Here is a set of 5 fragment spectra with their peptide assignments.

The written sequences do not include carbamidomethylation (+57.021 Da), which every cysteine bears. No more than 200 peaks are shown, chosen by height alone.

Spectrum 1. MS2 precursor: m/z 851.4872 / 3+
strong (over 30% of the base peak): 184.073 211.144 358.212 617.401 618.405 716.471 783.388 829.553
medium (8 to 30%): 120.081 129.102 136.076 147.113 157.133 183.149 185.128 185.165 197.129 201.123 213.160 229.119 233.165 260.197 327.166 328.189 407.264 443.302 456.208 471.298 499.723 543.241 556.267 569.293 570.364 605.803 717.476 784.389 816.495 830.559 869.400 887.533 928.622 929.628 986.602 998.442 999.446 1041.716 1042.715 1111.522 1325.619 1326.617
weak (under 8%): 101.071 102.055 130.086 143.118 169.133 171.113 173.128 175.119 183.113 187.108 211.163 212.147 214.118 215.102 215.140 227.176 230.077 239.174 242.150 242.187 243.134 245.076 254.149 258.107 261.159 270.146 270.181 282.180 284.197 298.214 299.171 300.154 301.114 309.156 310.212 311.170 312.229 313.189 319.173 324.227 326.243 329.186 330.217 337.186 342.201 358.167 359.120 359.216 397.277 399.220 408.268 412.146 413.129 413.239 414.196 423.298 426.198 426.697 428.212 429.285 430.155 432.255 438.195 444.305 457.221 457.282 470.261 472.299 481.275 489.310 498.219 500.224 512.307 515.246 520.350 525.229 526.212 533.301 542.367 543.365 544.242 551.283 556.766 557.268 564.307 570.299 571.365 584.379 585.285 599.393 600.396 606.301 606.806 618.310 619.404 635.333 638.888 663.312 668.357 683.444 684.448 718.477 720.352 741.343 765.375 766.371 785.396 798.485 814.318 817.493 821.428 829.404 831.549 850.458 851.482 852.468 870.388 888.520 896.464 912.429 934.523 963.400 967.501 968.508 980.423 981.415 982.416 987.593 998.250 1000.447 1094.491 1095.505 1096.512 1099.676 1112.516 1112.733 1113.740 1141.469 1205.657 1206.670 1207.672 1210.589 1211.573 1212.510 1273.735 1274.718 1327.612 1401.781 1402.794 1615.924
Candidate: IANDEPTQELVDLALVLVPLFLK at M+2
Reliability: high
Alternatives: none found
Monoisotopic mass: 2549.4356 Da
Assignments:
147.113: y1
260.197: y2
407.264: y3
520.350: y4
617.401: y5
716.471: y6
829.553: y7
928.622: y8
1041.716: y9
1112.733: y10
185.128: b2
299.171: b3
414.196: b4
543.241: b5
741.343: b7
869.400: b8
998.442: b9
1111.522: b10
1210.589: b11
1325.619: b12
129.102: y1-H2O
130.086: y1-NH3
242.187: y2-H2O
525.229: b5-H2O
526.212: b5-NH3
980.423: b9-H2O
981.415: b9-NH3
1094.491: b10-NH3
157.133: a2
515.246: a5
284.197: int. ALV
298.214: int. LAL
300.154: int. DLA
301.114: int. AND
309.156: int. PTQ-H2O
310.212: int. LVP
312.229: int. VLV
326.243: int. LVL
327.166: int. PTQ
328.189: int. LVD
342.201: int. ELV
358.212: int. PLF
359.120: int. NDE
399.220: int. VDLA
413.239: int. DLAL
423.298: int. LVPL
430.155: int. ANDE
456.208: int. EPTQ
457.282: int. VPLF
470.261: int. QELV
471.298: int. PLFL
569.293: int. PTQEL
668.357: int. PTQELV
101.071: imm. Q
102.055: imm. E
120.081: imm. F
359.216: int. PLF iso1
408.268: y3 iso1
472.299: int. PLFL iso1
544.242: b5 iso1
570.299: int. PTQEL iso1
618.405: y5 iso1
619.404: y5 iso2
717.476: y6 iso1
718.477: y6 iso2
830.559: y7 iso1
929.628: y8 iso1
982.416: b9-NH3 iso1
999.446: b9 iso1
1000.447: b9 iso2
1042.715: y9 iso1
1112.516: b10 iso1
1113.740: y10 iso1
1326.617: b12 iso1
1327.612: b12 iso2

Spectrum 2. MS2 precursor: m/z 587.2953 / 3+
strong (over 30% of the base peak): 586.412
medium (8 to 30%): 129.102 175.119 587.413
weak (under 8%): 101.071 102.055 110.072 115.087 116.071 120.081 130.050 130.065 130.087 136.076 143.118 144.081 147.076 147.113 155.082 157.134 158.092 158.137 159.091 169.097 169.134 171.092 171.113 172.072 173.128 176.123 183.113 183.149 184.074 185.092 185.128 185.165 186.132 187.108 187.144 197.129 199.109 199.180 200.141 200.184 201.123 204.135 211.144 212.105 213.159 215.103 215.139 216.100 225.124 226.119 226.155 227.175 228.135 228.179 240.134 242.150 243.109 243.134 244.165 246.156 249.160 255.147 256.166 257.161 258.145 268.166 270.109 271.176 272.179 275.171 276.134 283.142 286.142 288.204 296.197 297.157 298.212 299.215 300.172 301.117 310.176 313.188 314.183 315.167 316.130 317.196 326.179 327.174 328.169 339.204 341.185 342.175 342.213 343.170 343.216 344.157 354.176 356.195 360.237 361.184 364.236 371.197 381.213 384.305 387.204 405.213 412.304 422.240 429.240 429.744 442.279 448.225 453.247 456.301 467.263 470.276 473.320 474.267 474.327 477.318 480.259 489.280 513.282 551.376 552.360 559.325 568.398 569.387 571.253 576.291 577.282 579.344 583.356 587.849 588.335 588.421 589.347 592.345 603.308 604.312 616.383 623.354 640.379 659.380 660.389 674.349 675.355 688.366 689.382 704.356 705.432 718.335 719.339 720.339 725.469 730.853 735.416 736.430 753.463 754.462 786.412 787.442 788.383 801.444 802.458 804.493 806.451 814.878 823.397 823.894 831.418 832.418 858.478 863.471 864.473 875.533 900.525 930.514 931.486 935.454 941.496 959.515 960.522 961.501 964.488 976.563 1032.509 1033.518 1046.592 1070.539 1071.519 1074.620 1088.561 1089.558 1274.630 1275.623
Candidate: IANGEWEKLDEIGER at M+1
Reliability: high
Alternatives: none found
Monoisotopic mass: 1757.8584 Da
Assignments:
175.119: y1
361.184: y3
474.267: y4
603.308: y5
718.335: y6
831.418: y7
959.515: y8
480.259: y8^2
1088.561: y9
1274.630: y10
730.853: y12^2
823.397: y14^2
185.128: b2
356.195: b4
158.092: y1-NH3
343.170: y3-H2O
344.157: y3-NH3
941.496: y8-H2O
1070.539: y9-H2O
1071.519: y9-NH3
814.878: y14-NH3^2
157.134: a2
271.176: a3
243.109: int. ANG
102.055: imm. E
159.091: imm. W
158.137: a2 iso1
176.123: y1 iso1
186.132: b2 iso1
604.312: y5 iso1
719.339: y6 iso1
720.339: y6 iso2
823.894: y14^2 iso1
832.418: y7 iso1
960.522: y8 iso1
1089.558: y9 iso1
1275.623: y10 iso1

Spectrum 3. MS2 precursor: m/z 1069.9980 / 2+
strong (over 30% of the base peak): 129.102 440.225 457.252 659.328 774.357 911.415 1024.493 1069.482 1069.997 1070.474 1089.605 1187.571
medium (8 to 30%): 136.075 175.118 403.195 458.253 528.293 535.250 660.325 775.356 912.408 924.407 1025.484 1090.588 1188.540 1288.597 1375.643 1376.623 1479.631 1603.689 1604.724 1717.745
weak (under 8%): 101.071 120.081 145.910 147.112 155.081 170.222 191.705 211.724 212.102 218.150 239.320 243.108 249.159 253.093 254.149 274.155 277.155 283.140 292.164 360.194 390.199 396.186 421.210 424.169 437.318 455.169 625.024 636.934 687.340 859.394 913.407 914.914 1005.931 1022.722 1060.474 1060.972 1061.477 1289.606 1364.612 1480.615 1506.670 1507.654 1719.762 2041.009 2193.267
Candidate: KYEGGPMSTYLHDMAPGQR at M+1
Reliability: high
Alternatives: none found
Monoisotopic mass: 2136.9721 Da
Assignments:
175.118: y1
360.194: y3
457.252: y4
528.293: y5
659.328: y6
774.357: y7
911.415: y8
1024.493: y9
1187.571: y10
1288.597: y11
1375.643: y12
1506.670: y13
1717.745: y16
859.394: y16^2
292.164: b2
421.210: b3
535.250: b5
1364.612: b12
1479.631: b13
440.225: y4-NH3
914.914: y17-H2O^2
274.155: b2-H2O
403.195: b3-H2O
1060.474: precursor-H2O^2
155.081: int. GP
212.102: int. GGP
249.159: int. YL-CO
253.093: int. HD
277.155: int. YL
283.140: int. PGQ
455.169: int. HDMA
101.071: imm. Q
136.075: imm. Y
458.253: y4 iso1
775.356: y7 iso1
1060.972: precursor-H2O^2 iso1
1061.477: precursor-H2O^2 iso2
1289.606: y11 iso1

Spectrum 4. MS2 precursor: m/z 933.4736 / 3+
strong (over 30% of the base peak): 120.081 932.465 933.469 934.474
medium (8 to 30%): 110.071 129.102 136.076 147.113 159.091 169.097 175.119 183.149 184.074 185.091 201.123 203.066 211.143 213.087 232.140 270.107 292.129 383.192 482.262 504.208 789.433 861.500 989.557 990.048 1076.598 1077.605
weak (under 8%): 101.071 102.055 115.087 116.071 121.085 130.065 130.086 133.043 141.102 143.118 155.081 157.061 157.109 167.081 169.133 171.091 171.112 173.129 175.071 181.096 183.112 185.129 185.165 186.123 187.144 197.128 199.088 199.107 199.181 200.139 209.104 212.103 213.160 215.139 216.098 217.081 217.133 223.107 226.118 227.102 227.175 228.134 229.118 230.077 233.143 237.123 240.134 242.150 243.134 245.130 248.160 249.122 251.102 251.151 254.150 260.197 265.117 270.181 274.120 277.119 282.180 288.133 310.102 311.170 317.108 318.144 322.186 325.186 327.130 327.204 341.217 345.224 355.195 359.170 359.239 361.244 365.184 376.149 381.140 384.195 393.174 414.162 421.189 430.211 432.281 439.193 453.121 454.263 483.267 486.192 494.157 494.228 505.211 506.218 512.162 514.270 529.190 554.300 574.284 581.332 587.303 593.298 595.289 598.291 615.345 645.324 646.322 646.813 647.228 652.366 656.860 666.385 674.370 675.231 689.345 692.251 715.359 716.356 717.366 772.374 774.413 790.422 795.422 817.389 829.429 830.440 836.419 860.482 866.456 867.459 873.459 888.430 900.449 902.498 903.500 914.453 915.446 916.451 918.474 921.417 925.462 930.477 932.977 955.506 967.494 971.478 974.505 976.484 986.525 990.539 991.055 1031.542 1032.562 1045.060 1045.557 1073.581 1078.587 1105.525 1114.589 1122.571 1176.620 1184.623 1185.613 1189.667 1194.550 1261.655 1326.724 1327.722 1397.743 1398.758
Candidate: SDNPDYQPGDLVVAHLPIAEYAALTK at M+1
Reliability: fairly high
Alternatives: none found
Monoisotopic mass: 2796.3970 Da
Assignments:
147.113: y1
248.160: y2
361.244: y3
432.281: y4
666.385: y6
795.422: y7
866.456: y8
1076.598: y10
989.557: y19^2
203.066: b2
317.108: b3
414.162: b4
529.190: b5
692.251: b6
129.102: y1-H2O
130.086: y1-NH3
116.071: y2-NH3^2
1045.060: y20-NH3^2
512.162: b5-NH3
675.231: b6-NH3
175.071: a2
270.107: int. PGD
270.181: int. VVA
282.180: int. PIA
322.186: int. AHL
327.130: int. DNP
376.149: int. PDY
383.192: int. PGDL
482.262: int. PGDLV
504.208: int. PDYQ
574.284: int. PIAEY
581.332: int. PGDLVV
645.324: int. PIAEYA
101.071: imm. Q
102.055: imm. E
110.071: imm. H
136.076: imm. Y
384.195: int. PGDL iso1
483.267: int. PGDLV iso1
505.211: int. PDYQ iso1
506.218: int. PDYQ iso2
646.322: int. PIAEYA iso1
867.459: y8 iso1
1045.557: y20-NH3^2 iso1
1077.605: y10 iso1

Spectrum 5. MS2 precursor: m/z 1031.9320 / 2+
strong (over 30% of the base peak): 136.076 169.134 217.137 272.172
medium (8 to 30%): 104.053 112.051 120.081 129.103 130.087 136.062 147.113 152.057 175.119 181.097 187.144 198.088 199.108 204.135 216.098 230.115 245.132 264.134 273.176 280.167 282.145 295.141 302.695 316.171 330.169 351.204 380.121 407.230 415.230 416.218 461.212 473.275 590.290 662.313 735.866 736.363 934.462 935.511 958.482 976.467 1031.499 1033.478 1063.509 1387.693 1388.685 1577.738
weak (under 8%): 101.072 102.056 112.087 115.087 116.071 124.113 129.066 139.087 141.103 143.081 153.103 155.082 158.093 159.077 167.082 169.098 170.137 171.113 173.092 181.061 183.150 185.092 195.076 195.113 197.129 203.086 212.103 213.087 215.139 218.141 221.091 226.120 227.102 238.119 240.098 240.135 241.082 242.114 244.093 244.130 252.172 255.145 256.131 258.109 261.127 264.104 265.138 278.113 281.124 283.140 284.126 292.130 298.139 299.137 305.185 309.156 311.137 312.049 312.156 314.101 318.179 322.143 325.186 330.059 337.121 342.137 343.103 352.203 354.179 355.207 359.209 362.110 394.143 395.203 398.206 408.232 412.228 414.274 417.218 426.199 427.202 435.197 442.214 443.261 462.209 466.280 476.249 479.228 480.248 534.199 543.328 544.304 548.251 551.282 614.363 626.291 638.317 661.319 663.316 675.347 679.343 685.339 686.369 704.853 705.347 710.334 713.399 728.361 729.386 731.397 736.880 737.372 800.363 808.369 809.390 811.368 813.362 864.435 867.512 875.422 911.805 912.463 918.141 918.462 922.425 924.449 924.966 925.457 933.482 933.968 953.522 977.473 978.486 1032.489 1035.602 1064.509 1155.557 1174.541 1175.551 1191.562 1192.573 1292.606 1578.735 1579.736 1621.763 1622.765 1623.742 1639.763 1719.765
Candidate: S(+79.97)QPTT(+79.97)PVQSPAEQAEGFK at M+1
Reliability: fairly high
Alternatives: SQPT(+79.97)T(+79.97)PVQSPAEQAEGFK at M+1 (very low)
The site of the modification is ambiguous.
Monoisotopic mass: 2060.8493 Da
Assignments (top candidate):
147.113: y1
351.204: y3
480.248: y4
551.282: y5
679.343: y6
808.369: y7
976.467: y9
1063.509: y10
1191.562: y11
1387.693: y13
129.103: y1-H2O
130.087: y1-NH3
661.319: y6-H2O
662.313: y6-NH3
958.482: y9-H2O
1174.541: y11-NH3
685.339: y13-H2O^2
735.866: y14-H3PO4^2
198.088: b2-H3PO4
295.141: b3-H3PO4
101.072: imm. Q
102.056: imm. E
120.081: imm. F
663.316: y6-NH3 iso1
736.363: y14-H3PO4^2 iso1
977.473: y9 iso1
1064.509: y10 iso1
1175.551: y11-NH3 iso1
1192.573: y11 iso1
1388.685: y13 iso1

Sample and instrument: The sample was sourced from Neurospora crassa. Digestion of the proteins employed trypsin. Mass spectrometer used: Q Exactive.